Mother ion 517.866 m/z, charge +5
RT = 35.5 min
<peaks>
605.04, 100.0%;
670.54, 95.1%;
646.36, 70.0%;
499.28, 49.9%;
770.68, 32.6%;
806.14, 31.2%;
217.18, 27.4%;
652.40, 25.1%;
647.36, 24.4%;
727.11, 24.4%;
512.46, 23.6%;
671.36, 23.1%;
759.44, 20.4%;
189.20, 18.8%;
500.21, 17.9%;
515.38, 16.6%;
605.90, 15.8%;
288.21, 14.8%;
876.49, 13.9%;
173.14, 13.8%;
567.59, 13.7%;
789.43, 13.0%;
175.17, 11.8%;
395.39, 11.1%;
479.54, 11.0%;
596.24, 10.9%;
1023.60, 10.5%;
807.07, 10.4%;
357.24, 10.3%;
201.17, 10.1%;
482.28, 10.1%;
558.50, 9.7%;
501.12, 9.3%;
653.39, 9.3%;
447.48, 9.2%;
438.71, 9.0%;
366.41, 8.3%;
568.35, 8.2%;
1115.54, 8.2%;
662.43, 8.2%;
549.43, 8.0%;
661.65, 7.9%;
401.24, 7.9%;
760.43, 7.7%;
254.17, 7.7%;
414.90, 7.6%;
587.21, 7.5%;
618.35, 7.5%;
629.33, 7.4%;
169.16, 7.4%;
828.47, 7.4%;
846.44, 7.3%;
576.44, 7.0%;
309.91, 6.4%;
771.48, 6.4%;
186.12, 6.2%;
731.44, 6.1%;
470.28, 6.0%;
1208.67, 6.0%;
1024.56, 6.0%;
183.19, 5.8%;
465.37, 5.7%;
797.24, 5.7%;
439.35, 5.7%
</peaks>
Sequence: QRVDFLSEASIMGQFSHHNIIR
Confidence in the match: 99%
Source protein: Ephrin type-A receptor 2 (Epha2, Q03145); Observed mass: 2584.294 Da; Residues whose order the peaks leave open: Q1-D4
Fragment matches: 175.17: y1 | 201.17: y3++ | 288.21: y2 | 395.39: y6++ | 401.24: y3 | 438.71: y7++ | 447.48: y11+++ | 482.28: b4-NH3 | 499.28: b4 | 500.21: b4 M+1 | 512.46: y8++ | 515.38: y4 | 567.59: b10++ | 576.44: y9++ | 605.04: y10++ | 618.35: a5 | 629.33: b5-NH3 | 646.36: b5 | 647.36: b5 M+1 | 652.40: y5 | 653.39: y5 M+1 | 670.54: y11++ | 727.11: y12++ | 731.44: a6 | 759.44: b6 | 760.43: b6 M+1 | 770.68: y13++ | 789.43: y6 | 806.14: y14++ | 828.47: b7-H2O | 846.44: b7 | 876.49: y7 | 1023.60: y8 | 1024.56: y8 M+1 | 1115.54: b10-H2O | 1208.67: y10

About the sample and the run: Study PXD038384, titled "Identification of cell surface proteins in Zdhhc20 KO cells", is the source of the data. The sample was sourced from Mus musculus. Conditions of this sample: material: pancreatic cancer cells; genotype: wild type (parental); extract: cell surface biotinylation enrichment. Protease used: trypsin. Precursors were fragmented using HCD; instrument: Orbitrap Fusion Lumos. Fragment masses are of low resolution, good to about 0.5 m/z.